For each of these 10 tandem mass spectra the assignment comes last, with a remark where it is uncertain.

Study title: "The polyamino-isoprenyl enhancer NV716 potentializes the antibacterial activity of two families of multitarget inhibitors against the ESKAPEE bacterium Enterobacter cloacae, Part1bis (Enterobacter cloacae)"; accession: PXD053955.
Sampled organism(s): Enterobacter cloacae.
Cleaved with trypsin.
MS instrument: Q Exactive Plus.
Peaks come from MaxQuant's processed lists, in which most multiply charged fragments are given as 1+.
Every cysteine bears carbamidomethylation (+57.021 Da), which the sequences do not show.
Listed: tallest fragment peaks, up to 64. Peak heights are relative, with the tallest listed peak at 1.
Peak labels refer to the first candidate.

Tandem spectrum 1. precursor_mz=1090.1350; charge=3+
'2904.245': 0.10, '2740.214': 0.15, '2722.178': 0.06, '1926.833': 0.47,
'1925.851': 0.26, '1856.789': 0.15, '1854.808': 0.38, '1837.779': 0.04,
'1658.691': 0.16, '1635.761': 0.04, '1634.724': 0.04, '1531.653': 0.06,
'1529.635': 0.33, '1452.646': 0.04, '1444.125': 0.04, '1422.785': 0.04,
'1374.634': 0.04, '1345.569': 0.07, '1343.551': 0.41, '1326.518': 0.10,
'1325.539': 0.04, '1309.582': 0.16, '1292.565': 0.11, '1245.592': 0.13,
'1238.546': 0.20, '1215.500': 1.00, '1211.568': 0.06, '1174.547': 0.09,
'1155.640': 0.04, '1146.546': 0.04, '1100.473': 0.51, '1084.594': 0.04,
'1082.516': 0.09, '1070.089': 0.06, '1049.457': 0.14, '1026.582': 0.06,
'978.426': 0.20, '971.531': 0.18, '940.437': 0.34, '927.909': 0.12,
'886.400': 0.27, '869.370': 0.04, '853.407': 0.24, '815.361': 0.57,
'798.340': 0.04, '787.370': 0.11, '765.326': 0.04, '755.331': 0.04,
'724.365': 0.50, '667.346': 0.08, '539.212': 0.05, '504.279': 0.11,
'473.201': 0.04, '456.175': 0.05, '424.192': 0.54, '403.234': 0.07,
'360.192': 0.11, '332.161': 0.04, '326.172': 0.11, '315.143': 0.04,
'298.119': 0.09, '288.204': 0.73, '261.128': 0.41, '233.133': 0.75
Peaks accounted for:
288.204,y2 +IR
403.234,y3 +D
504.279,y4 +T
667.346,y5 +Y
724.365,y6 +G
853.407,y7 +E
940.437,y8 +S
1100.473,y9 +C
1215.500,y10 +D
1529.635,y12 +WQ
1658.691,y13 +E
1854.808,y15 +PV
927.909,y15++
261.128,b2 +M[+15.9949]I
424.192,b3 +Y
765.326,b6 +PDE
1343.551,b10
1925.851,b15
1326.518,y11-NH3
1837.779,y15-NH3
360.192,b3-CH4SO
1325.539,b10-H2O
233.133,a2
326.172,int(PVE)
332.161,int(YAP)
Assignment: M[+15.9949]IYPDEHMFYAPVEWQDCSEGYTDIR, good, 90%
Calculated monoisotopic mass: 3267.3624 Da; Cleavages seen: 17 of 25

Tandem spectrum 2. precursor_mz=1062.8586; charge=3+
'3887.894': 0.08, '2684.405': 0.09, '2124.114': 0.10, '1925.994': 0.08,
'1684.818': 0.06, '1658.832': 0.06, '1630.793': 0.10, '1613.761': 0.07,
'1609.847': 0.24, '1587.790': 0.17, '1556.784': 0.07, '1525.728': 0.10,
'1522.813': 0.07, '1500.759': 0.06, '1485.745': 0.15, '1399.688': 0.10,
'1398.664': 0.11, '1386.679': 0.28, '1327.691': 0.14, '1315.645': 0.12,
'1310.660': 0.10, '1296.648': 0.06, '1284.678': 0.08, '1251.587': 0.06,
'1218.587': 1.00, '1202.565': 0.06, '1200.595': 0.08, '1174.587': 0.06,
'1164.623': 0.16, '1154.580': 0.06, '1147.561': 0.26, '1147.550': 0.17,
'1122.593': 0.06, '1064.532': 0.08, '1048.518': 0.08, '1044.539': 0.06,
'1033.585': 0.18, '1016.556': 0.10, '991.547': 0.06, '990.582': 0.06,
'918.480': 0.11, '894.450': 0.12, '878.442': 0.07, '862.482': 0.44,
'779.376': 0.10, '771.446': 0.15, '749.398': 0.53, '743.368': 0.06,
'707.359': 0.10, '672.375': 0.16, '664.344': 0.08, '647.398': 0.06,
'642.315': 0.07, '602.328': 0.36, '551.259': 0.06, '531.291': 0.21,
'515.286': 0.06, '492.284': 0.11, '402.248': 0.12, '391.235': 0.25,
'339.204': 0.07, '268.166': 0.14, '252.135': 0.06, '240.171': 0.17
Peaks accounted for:
402.248,y3 +QVR
531.291,y4 +E
602.328,y5 +A
749.398,y6 +F
862.482,y7 +L
1033.585,y8 +K[+43.0058]
1164.623,y9 +M
1327.691,y10 +Y
664.344,y10++
1630.793,y13 +STD
672.375,b6
771.446,b7 +V
918.480,b8 +M[+15.9949]
1147.550,b10 +ND
1218.587,b11 +A
1315.645,b12 +P
1386.679,b13 +A
1485.745,b14 +V
1556.784,b15 +A
1016.556,y8-NH3
1310.660,y10-NH3
1613.761,y13-NH3
1684.818,y14-NH3
268.166,int(PAV)
339.204,int(APAV)
Assignment: VPYIAQVM[+15.9949]NDAPAVASTDYMK[+43.0058]LFAEQVR, good, 90%
Calculated monoisotopic mass: 3185.5526 Da; Cleavages seen: 17 of 27

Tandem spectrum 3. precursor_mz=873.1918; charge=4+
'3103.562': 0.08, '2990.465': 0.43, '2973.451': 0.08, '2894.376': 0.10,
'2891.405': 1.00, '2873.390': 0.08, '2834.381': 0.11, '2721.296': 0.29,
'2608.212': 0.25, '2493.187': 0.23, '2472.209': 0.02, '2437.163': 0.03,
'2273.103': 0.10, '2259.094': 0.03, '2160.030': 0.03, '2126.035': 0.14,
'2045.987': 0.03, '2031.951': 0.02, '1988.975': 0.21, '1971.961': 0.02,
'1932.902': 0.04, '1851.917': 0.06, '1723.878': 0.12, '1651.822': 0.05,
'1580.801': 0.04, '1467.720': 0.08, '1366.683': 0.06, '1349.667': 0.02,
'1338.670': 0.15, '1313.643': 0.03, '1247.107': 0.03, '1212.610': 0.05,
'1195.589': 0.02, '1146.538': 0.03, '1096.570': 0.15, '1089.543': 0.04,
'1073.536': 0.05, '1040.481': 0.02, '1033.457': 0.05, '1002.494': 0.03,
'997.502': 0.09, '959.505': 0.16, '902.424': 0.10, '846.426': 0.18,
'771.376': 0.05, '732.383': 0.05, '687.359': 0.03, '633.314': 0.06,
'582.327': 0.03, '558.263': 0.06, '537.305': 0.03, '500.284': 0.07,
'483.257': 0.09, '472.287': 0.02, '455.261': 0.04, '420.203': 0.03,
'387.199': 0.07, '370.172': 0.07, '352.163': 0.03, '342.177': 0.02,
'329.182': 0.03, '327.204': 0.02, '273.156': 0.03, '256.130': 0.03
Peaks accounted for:
420.203,y3 +MNR
633.314,y5 +NV
732.383,y6 +V
846.426,y7 +N
959.505,y8 +L
1096.570,y9 +H
1338.670,y12 +GGQ
1467.720,y13 +E
1580.801,y14 +I
1651.822,y15 +A
1851.917,y17 +EA
1988.975,y18 +H
2126.035,y19 +H
2273.103,y20 +F
2493.187,y22 +GY
1247.107,y22++
2608.212,y23 +D
2721.296,y24 +L
2834.381,y25 +L
2891.405,y26 +G
2990.465,y27 +V
997.502,y27+++
3103.562,y28 +L
273.156,b2 +[+43.0058]-KT
387.199,b3 +N
500.284,b4 +L
1971.961,y18-NH3
2873.390,y26-H2O
2973.451,y27-NH3
256.130,b2-NH3
370.172,b3-NH3
483.257,b4-NH3
582.327,b5-NH3
472.287,a4
327.204,int(NLV)
329.182,int(TNL)
Assignment: [+43.0058]-KTNLVGLLDGYFHHEAAIEGGQHLNVNVMNR, fair, 75% or K[+43.0058]TNLVGLLDGYFHHEAAIEGGQHLNVNVMNR, speculative, 15%
The doubt is over which residue is modified.

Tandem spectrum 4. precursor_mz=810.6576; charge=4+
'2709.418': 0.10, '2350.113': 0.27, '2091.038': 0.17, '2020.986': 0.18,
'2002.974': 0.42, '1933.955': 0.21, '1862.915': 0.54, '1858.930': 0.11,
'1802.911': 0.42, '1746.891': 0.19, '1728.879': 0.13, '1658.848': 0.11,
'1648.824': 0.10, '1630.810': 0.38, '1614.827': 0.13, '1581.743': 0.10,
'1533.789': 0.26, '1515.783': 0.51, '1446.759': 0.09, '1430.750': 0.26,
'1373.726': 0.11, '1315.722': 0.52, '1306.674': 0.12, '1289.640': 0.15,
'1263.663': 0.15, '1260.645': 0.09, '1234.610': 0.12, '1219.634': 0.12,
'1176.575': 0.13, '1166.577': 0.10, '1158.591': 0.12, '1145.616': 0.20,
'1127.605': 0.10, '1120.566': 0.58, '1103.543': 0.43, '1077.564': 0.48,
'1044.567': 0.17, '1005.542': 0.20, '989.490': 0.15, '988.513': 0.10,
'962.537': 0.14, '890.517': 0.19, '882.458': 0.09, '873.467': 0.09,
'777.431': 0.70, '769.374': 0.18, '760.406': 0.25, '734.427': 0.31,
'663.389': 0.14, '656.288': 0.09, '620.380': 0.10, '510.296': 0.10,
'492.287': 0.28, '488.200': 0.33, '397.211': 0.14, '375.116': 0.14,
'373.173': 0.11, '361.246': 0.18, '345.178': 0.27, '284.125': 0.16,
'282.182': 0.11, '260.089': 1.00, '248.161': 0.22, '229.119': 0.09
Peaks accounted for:
248.161,y2 +TK
361.246,y3 +L
492.287,y4 +M
663.389,y5 +K[+43.0058]
777.431,y6 +N
890.517,y7 +I
1005.542,y8 +D
1120.566,y9 +D
1219.634,y10 +V
1306.674,y11 +S
260.089,b3 +SGD
373.173,b4 +I
488.200,b5 +D
656.288,b7 +PA
769.374,b8 +I
882.458,b9 +I
1802.911,b17
1933.955,b18 +M
2020.986,b19 +S
2350.113,b22 +VDD
760.406,y6-NH3
988.513,y8-NH3
1103.543,y9-NH3
1289.640,y11-NH3
2002.974,b19-H2O
345.178,a4
229.119,int(DI)
282.182,int(PAI)
284.125,int(DPA)
397.211,int(IDPA)
Assignment: SGDIDPAIIFHLHDTLGMSVDDINK[+43.0058]MLTK, good, 90%
Calculated monoisotopic mass: 3238.6002 Da; Cleavages seen: 17 of 28

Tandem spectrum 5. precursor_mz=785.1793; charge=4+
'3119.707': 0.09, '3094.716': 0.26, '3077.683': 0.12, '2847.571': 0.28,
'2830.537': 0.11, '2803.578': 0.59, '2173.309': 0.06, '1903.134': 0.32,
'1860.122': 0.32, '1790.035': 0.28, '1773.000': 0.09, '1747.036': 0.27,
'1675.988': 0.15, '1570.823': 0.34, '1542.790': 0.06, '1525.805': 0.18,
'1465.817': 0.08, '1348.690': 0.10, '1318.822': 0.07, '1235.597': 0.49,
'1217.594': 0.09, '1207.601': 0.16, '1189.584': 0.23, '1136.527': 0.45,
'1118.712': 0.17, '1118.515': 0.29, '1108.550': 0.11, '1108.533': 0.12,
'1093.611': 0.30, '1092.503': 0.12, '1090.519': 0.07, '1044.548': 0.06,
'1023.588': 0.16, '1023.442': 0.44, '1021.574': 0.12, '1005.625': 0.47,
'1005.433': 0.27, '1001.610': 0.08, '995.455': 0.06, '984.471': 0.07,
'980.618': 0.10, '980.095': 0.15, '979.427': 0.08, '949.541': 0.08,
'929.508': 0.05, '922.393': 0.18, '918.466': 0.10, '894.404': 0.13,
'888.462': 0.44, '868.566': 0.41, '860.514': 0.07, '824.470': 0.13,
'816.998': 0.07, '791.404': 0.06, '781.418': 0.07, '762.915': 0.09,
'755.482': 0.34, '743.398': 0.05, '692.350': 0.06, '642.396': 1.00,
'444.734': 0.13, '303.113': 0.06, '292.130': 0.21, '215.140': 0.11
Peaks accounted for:
642.396,y6
755.482,y7 +I
868.566,y8 +L
1005.625,y9 +H
1118.712,y10 +L
1318.822,y12 +TV
1675.988,y15 +GEK[+43.0058]
1790.035,y16 +N
1903.134,y17 +I
1001.610,y18++ +V
949.541,y27+++
292.130,b2 +YQ
922.393,b9
1023.442,b10 +T
1136.527,b11 +L
1235.597,b12 +V
1348.690,b13 +I
1773.000,y16-NH3
1005.433,b10-H2O
1118.515,b11-H2O
1217.594,b12-H2O
894.404,a9
995.455,a10
1108.533,a11
1207.601,a12
215.140,int(TL)
Assignment: YQGGHNAGHTLVINGEK[+43.0058]TVLHLIPSGILR, speculative, 30%

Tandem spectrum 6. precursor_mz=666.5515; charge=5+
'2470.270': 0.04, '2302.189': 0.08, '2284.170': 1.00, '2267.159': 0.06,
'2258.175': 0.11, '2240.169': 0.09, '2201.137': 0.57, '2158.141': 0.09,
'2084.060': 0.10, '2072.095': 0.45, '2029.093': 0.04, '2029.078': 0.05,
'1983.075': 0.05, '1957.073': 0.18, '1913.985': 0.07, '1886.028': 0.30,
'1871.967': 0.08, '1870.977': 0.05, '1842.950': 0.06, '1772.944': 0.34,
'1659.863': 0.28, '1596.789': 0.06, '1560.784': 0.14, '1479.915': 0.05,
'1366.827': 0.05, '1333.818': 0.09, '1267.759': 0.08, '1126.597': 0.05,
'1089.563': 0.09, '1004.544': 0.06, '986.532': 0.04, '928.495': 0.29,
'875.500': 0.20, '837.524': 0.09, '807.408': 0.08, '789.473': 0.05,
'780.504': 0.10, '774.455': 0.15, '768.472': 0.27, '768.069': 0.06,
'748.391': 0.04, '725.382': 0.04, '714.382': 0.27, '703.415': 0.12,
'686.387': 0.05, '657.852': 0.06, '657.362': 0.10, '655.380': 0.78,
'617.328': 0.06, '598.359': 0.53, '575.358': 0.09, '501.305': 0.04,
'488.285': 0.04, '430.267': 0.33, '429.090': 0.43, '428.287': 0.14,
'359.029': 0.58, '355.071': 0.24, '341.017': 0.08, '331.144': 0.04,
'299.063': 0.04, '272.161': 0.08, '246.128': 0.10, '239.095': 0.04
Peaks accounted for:
430.267,y4
501.305,y5 +A
598.359,y6 +P
655.380,y7 +G
928.495,y9 +CI
272.161,b3 +TVA
1560.784,b14
1659.863,b15 +V
1772.944,b16 +L
1886.028,b17 +L
1957.073,b18 +A
2072.095,b19 +D
2201.137,b20 +E
2302.189,b21 +T
768.069,b21+++
2284.170,b21-H2O
331.144,int(CIG)
Assignment: TVAVHSSADRDLK[+43.0058]HVLLADETVCIGPAPSVK, fair, 75% or [+43.0058]-TVAVHSSADRDLKHVLLADETVCIGPAPSVK, speculative, 5%
The doubt is over which residue is modified.

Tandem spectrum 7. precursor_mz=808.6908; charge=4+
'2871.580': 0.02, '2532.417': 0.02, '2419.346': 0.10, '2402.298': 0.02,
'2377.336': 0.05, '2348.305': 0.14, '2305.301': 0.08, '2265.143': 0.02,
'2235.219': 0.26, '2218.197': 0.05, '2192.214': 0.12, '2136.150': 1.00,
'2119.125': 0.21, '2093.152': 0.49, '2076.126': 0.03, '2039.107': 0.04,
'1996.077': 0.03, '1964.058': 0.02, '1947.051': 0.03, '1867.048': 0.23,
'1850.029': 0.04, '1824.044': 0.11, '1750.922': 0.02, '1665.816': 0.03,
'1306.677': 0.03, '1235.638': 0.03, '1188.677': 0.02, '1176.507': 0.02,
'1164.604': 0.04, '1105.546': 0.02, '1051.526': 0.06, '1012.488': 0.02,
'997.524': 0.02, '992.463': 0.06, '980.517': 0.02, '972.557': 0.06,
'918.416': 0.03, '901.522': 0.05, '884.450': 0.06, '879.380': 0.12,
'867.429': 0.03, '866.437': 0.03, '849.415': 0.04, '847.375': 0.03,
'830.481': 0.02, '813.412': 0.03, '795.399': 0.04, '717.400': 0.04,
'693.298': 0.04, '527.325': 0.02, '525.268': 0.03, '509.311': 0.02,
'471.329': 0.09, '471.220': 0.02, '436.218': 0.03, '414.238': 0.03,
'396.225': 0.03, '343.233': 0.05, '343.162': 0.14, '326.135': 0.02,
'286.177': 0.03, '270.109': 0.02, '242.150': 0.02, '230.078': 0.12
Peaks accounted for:
343.233,y3 +PVK
471.329,y4 +K
717.400,y6 +MD
830.481,y7 +L
901.522,y8 +A
972.557,y9 +A
1867.048,y16
2039.107,y18 +GD
2136.150,y19 +P
2235.219,y20 +V
2348.305,y21 +I
2419.346,y22 +A
2532.417,y23 +L
230.078,b2 +ND
343.162,b3 +L
471.220,b4 +Q
813.412,b8
884.450,b9 +A
997.524,b10 +I
1850.029,y16-NH3
1964.058,y17-H2O
2119.125,y19-NH3
2218.197,y20-NH3
2871.580,y27-H2O
326.135,b3-NH3
795.399,b8-H2O
866.437,b9-H2O
867.429,b9-NH3
242.150,int(LQ)
270.109,int(PGD)
286.177,int(ATL)
396.225,int(EK[+43.0058]I-H2O)
414.238,int(EK[+43.0058]I)
Assignment: NDLQGATLAIVPGDPERVEK[+43.0058]IAALMDKPVK, fair, 80%

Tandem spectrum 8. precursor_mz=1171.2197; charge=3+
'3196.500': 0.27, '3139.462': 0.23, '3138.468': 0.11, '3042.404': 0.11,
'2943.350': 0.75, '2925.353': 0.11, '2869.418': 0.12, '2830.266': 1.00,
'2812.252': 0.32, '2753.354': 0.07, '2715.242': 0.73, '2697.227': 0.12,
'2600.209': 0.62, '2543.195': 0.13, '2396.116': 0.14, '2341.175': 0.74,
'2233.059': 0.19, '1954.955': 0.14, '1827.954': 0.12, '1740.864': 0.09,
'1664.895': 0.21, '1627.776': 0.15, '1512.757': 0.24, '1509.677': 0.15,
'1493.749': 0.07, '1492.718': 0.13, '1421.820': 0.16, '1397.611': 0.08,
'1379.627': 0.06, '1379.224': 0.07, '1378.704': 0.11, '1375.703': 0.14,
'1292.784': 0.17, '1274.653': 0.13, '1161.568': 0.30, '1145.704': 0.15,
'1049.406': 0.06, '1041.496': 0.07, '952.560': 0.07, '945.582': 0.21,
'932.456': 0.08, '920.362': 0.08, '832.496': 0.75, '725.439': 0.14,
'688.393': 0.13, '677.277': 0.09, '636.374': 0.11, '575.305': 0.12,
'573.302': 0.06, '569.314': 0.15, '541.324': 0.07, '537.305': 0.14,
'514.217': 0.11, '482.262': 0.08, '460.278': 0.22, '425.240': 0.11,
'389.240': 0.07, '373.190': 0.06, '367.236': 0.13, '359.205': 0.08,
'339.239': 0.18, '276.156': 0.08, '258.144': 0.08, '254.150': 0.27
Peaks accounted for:
276.156,y2 +EK
389.240,y3 +L
460.278,y4 +A
575.305,y5 +D
688.393,y6 +I
932.456,y8 +ED
1161.568,y10 +TQ
1274.653,y11 +L
1375.703,y12 +T
1512.757,y13 +H
1627.776,y14 +D
1740.864,y15 +L
1954.955,y17 +VD
2233.059,y19 +YD
2396.116,y20 +Y
2543.195,y21 +F
2600.209,y22 +G
2715.242,y23 +N[+0.9840]
2830.266,y24 +D
2943.350,y25 +I
3042.404,y26 +V
3139.462,y27 +P
3196.500,y28 +G
373.190,b4
569.314,b6 +PV
258.144,y2-H2O
2697.227,y23-H2O
2812.252,y24-H2O
2925.353,y25-H2O
254.150,int(GPV)
367.236,int(IGPV)
425.240,int(PVID)
Assignment: MAIGPVIDN[+0.9840]GFYYDVDLDHTLTQEDIDALEK, good, 90%
Calculated monoisotopic mass: 3510.6388 Da; Cleavages seen: 23 of 30

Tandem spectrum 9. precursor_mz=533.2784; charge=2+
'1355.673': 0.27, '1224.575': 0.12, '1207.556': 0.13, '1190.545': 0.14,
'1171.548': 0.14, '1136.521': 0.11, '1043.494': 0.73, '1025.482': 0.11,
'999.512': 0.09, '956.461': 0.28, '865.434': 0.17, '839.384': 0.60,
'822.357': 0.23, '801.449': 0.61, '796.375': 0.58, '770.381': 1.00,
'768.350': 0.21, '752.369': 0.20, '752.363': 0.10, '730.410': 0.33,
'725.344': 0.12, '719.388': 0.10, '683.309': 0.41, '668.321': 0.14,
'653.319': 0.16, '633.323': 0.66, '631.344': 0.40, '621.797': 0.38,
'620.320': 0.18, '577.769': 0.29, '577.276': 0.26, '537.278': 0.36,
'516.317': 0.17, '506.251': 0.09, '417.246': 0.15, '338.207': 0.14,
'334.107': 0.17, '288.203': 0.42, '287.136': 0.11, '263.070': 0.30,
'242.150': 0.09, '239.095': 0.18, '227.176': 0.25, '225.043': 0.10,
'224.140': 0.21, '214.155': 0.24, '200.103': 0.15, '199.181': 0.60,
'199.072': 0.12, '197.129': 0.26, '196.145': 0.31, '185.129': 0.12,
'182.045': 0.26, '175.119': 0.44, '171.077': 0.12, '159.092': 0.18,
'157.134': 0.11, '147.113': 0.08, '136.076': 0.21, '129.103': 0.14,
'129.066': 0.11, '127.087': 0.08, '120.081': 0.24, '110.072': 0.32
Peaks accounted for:
175.119,y1 +R
506.251,y3 +CK[+43.0058]
653.319,y4 +F
768.350,y5 +D
839.384,y6 +A
227.176,b2 +LL
822.357,y6-NH3
199.181,a2
120.081,immonium F
Assignment: LLADFCK[+43.0058]R, good, 90%
Calculated monoisotopic mass: 1064.5437 Da; Cleavages seen: 5 of 7

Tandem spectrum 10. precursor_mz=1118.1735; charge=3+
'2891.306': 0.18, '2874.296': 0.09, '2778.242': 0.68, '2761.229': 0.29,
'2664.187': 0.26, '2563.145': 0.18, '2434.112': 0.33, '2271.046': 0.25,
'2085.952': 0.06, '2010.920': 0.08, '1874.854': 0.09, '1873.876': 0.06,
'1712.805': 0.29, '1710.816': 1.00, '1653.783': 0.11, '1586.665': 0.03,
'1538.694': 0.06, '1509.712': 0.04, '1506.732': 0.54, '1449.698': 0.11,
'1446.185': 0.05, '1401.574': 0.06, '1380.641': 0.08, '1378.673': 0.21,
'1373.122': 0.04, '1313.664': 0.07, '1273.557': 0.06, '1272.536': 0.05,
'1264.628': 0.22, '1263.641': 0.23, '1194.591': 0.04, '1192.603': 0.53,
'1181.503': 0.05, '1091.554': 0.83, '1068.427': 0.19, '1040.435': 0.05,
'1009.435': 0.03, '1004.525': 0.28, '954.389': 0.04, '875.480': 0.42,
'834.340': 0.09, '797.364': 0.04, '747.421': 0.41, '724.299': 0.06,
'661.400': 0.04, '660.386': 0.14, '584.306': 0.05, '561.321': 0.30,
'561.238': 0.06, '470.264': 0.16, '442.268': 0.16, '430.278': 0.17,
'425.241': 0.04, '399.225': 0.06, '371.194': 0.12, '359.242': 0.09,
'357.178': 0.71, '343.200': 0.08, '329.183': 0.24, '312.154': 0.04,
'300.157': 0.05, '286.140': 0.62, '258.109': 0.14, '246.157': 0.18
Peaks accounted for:
246.157,y2 +AR
359.242,y3 +L
430.278,y4 +A
561.321,y5 +M
660.386,y6 +V
747.421,y7 +S
875.480,y8 +Q
1004.525,y9 +E
1091.554,y10 +S
1192.603,y11 +T
1263.641,y12 +A
1378.673,y13 +D
1449.698,y14 +A
1506.732,y15 +G
1653.783,y16 +F
1710.816,y17 +G
1873.876,y18 +Y
286.140,b3 +VAD
357.178,b4 +A
470.264,b5 +I
584.306,b6 +N
797.364,b8-NH3
329.183,a4
442.268,a5
258.109,int(EQ)
300.157,int(DAI)
371.194,int(ADAI)
Assignment: VADAINTEFGEEMAYGFGADATSEQSVMALAR at M+1, fair, 80% or VADAIN[+0.9840]TEFGEEMAYGFGADATSEQSVMALAR, speculative, 15%
Either deamidation, or the instrument picked a heavier isotope.